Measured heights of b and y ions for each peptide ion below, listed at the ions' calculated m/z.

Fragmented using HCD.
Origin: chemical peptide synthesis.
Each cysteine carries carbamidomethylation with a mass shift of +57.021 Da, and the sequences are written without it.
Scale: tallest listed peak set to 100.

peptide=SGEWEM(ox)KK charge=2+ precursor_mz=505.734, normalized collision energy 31
145.061	67	b2
147.113	32	y1
274.103	44	b3
275.208	17	y2
369.186	33	y5^2+
422.243	37	y3
433.707	20	y6^2+
460.183	10	b4
462.218	62	y7^2+
551.286	52	y4
589.225	10	b5
737.365	100	y5
864.356	2	b7
866.408	23	y6
923.429	9	y7

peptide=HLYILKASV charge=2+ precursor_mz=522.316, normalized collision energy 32
118.086	5	y1
205.118	25	y2
251.150	100	b2
276.155	4	y3
384.742	1	b6^2+
404.250	25	y4
414.214	24	b3
420.261	22	b7^2+
463.777	13	b8^2+
517.334	16	y5
527.298	32	b4
630.419	6	y6
640.382	34	b5
768.477	6	b6
793.482	26	y7
839.514	3	b7
906.566	6	y8

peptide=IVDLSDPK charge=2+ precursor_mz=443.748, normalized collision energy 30
147.113	14	y1
213.160	18	b2
244.166	100	y2
328.187	14	b3
359.193	3	y3
387.206	1	y7^2+
446.225	5	y4
559.309	10	y5
674.336	61	y6
773.404	22	y7

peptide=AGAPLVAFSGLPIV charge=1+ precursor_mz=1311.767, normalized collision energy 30
200.103	8	b3
231.170	5	y2
297.156	18	b4
328.223	93	y3
410.240	60	b5
441.307	8	y4
509.308	100	b6
580.345	54	b7
727.414	32	b8
814.446	22	b9
871.467	32	b10
984.551	18	b11
1194.688	12	b13

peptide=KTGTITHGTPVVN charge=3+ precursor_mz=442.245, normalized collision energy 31
133.061	100	y1
230.150	2	b2
232.129	12	y2
370.208	3	b7^2+
388.219	1	b4
398.719	7	b8^2+
449.243	69	b9^2+
497.769	27	b10^2+
501.303	2	b5
529.298	2	y5
547.304	63	b11^2+
596.838	6	b12^2+
602.351	2	b6
723.378	1	y7
739.410	5	b7
796.431	3	b8
897.479	23	b9
937.510	2	y9
1093.600	5	b11

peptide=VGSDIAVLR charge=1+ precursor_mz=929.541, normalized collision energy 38
157.097	9	b2
175.119	77	y1
244.129	7	b3
288.203	15	y2
359.156	56	b4
387.271	6	y3
458.309	9	y4
472.240	14	b5
543.277	30	b6
571.393	100	y5
642.346	7	b7
686.420	5	y6
773.452	4	y7

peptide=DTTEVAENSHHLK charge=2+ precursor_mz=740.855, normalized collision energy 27
217.082	11	b2
260.197	14	y2
397.256	15	y3
447.172	43	b4
534.315	11	y4
546.241	16	b5
582.294	18	y10^2+
617.278	10	b6
621.347	9	y5
632.818	30	y11^2+
667.802	10	b12^2+
683.341	16	y12^2+
735.390	17	y6
864.432	41	y7
935.469	100	y8
1034.538	46	y9
1163.580	14	y10
1221.513	16	b11
1264.628	17	y11

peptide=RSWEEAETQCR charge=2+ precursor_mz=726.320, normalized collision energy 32
175.119	64	y1
244.140	16	b2
335.150	15	y2
344.656	2	b5^2+
430.220	7	b3
463.208	10	y3
495.220	3	b8^2+
559.262	47	b4
564.256	86	y4
688.305	66	b5
693.298	15	y5
759.342	31	b6
764.336	69	y6
888.385	100	b7
893.378	58	y7
989.432	34	b8
1022.421	29	y8
1117.491	43	b9
1208.500	31	y9
1277.521	24	b10
1295.532	77	y10

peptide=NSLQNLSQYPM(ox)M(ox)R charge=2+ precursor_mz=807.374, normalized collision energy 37
175.119	26	y1
202.082	98	b2
315.166	100	b3
322.154	8	y2
443.225	27	b4
469.190	5	y3
557.268	13	b5
566.242	87	y4
650.295	1	y10^2+
670.352	12	b6
757.384	2	b7
857.364	10	y6
944.396	34	y7
1057.480	9	y8
1299.582	5	y10